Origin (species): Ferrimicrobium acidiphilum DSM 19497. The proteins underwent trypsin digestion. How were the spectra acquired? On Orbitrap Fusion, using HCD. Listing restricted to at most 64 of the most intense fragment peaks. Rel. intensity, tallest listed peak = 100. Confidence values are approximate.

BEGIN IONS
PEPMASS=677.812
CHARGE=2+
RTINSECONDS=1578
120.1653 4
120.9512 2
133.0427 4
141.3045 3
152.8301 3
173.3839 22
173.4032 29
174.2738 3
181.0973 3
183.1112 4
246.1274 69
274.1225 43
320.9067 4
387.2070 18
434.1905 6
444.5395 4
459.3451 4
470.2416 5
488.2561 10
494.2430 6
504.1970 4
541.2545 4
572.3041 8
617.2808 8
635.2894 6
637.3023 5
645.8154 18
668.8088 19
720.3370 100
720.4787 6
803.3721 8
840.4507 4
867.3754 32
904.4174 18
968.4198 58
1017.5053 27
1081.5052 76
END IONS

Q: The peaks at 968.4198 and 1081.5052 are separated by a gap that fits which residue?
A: They sit 113.0854 apart, and that matches leucine or isoleucine (L/I) (residue mass 113.0841).

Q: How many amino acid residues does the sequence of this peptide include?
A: Number of residues: 11.

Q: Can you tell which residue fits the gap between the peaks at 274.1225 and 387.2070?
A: The residue matching the gap of 113.0845 is leucine or isoleucine (L/I), residue mass 113.0841.

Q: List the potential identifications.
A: C[+57.0215]ILTM[+15.9949]PETMSR
Match probability: 0.99

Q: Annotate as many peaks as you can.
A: 133.0427 -> a1, 246.1274 -> a2, 274.1225 -> b2, 387.2070 -> b3, 434.1905 -> y7(2+), 470.2416 -> b4-18, 488.2561 -> b4, 494.2430 -> y4, 541.2545 -> y9(2+), 617.2808 -> b5-18, 635.2894 -> b5, 645.8154 -> precursor-64(2+), 668.8088 -> precursor-18(2+), 720.3370 -> y6, 803.3721 -> y7-64, 867.3754 -> y7, 904.4174 -> y8-64, 968.4198 -> y8, 1017.5053 -> y9-64, 1081.5052 -> y9

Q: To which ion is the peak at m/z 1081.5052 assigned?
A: The peak at m/z 1081.5052 is y9: the last 9 residues (LTMPETMSR), charge 1+.